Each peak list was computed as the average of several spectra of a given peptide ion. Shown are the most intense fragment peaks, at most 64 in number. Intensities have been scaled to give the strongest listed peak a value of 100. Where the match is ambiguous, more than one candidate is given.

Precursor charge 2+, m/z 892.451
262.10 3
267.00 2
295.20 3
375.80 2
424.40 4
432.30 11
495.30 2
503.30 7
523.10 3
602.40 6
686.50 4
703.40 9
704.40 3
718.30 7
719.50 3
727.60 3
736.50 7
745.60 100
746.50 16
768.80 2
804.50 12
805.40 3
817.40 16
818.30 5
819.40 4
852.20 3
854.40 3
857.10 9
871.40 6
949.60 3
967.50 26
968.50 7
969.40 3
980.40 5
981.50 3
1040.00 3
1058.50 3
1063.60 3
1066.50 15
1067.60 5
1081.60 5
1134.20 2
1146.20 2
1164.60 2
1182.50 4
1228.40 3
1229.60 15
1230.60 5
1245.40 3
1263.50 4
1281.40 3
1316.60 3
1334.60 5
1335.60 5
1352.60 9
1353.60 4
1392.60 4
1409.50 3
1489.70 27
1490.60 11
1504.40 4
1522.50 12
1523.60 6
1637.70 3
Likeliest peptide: FFPYYVYTTVAGIDK
Reliability: confident
PTMs: none
Theoretical neutral mass: 1782.8869 Da
Explained intensity: 74%
Cleavages seen: 11 of 14
Protein: Probable proteasome subunit beta type-6 (pam1, Q9UQY2)
Location: 105-119
Protein's organism: Schizosaccharomyces pombe
Marked peaks:
y13(2+)	745.60
y13	1489.70
y9	967.50
b6	817.40
y11	1229.60
y10	1066.50
y8	804.50
y4	432.30
y13 M+1	1490.60
y7	703.40
b11	1352.60
b5	718.30
y5	503.30
y9 M+1	968.50
y6	602.40
y10 M+1	1067.60
b11-H2O	1334.60
b7	980.40
b6 M+1	818.30
y11 M+1	1230.60
b8	1081.60
b11-H2O M+1	1335.60
b9	1182.50
b10-H2O	1263.50
b11 M+1	1353.60
y2	262.10
b8-H2O	1063.60
y7 M+1	704.40
y9-H2O	949.60
b14	1637.70
y8 M+1	805.40
b7 M+1	981.50
b2	295.20
b9-H2O	1164.60

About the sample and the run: Taxon: Schizosaccharomyces pombe. Fragmentation: CID. Fragment m/z values are accurate only to about 0.5.